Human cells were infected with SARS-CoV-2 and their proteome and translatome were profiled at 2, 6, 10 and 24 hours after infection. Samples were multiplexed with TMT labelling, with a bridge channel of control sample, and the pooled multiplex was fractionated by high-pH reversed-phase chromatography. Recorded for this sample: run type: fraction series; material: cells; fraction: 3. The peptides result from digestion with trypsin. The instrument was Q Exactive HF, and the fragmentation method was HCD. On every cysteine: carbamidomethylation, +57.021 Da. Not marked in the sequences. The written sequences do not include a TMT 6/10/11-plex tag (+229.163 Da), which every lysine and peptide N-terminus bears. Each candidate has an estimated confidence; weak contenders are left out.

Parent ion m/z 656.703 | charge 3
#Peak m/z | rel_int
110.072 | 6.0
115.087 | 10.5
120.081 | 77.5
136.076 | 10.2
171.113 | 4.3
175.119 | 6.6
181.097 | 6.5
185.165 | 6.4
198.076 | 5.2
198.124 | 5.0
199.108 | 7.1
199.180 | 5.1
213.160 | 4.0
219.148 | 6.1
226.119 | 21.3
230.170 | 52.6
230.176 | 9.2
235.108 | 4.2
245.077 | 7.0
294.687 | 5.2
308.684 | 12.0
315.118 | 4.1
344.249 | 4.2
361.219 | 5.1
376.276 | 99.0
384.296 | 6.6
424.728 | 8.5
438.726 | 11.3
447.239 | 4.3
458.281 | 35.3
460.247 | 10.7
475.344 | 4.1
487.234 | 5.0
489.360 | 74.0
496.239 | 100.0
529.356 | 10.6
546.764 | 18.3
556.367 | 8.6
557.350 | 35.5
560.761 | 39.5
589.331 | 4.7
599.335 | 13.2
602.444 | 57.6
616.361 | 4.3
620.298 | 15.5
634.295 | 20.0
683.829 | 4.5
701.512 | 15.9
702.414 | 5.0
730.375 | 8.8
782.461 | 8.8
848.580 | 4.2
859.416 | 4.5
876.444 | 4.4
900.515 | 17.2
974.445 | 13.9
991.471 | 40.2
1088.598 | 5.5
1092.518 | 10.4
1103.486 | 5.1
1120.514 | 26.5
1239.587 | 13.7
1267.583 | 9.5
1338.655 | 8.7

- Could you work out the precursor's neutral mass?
  1967.087 Da, found by subtracting 1.00728 from the m/z and multiplying the difference by 3.

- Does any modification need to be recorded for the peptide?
  Yes. Mods: deamidation on N6.

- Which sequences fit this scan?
  RTEMEN(deam)EFVLIK, probability 0.99

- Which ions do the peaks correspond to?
  y1 376.276 | y2 489.360 | y3 602.444 | y4 701.512 | y5 848.580 | b3 616.361 | b3^2+ 308.684 | b5 876.444 | b5^2+ 438.726 | b6 991.471 | b6^2+ 496.239 | b7 1120.514 | b7^2+ 560.761 | b8 1267.583 | b8^2+ 634.295 | b9^2+ 683.829 | b3-17 599.335 | b4-17 730.375 | b5-17 859.416 | b6-17 974.445 | b6-18^2+ 487.234 | b7-17 1103.486 | a7 1092.518 | a8 1239.587 | internal VL-28 185.165 | internal VL 213.160 | internal EN(deam) 245.077 | immonium F 120.081 | whole tag 230.170

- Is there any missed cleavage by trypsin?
  1; cleavage was missed after R1.

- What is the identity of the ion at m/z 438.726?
  Ion b5^2+ is the peak at m/z 438.726: the first 5 residues (RTEME), charge 2+.

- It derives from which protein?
  Keratin, type II cytoskeletal 8 (KRT8, P05787), residues 186 to 197.